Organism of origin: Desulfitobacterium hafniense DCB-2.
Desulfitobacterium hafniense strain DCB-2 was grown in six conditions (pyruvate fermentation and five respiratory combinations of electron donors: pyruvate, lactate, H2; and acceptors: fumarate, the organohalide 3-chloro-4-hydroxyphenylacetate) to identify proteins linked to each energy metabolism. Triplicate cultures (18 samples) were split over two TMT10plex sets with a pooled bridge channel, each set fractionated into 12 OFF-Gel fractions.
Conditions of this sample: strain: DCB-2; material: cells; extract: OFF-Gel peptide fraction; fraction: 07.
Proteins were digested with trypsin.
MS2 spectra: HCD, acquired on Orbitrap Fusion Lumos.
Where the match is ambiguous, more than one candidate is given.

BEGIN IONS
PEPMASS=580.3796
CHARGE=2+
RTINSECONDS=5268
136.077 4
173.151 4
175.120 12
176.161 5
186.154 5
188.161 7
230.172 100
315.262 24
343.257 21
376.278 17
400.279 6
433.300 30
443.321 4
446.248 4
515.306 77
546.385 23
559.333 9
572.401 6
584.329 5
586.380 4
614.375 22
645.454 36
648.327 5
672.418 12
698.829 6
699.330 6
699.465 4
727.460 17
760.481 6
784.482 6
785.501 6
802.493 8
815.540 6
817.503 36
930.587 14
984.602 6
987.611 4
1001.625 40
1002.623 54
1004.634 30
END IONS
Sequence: [TMT6plex]-IGDVLGK[TMT6plex]
Chance of being right: 0.99
Modifications: a TMT 6/10/11-plex tag on the N-terminus and a TMT 6/10/11-plex tag on K7; Molecular formula: C47[13C]8H96N10[15N]2O14; Intensity explained: 62%; Taxon: Desulfitobacterium hafniense
Peak labels:
m/z 230.172: cleaved tag
m/z 315.262: a1+
m/z 343.257: b1+
m/z 376.278: y1+
m/z 400.279: b2+
m/z 433.300: y2+
m/z 515.306: b3+
m/z 546.385: y3+
m/z 586.380: a4+
m/z 614.375: b4+
m/z 645.454: y4+
m/z 699.465: a5+
m/z 727.460: b5+
m/z 760.481: y5+
m/z 784.482: b6+
m/z 817.503: y6+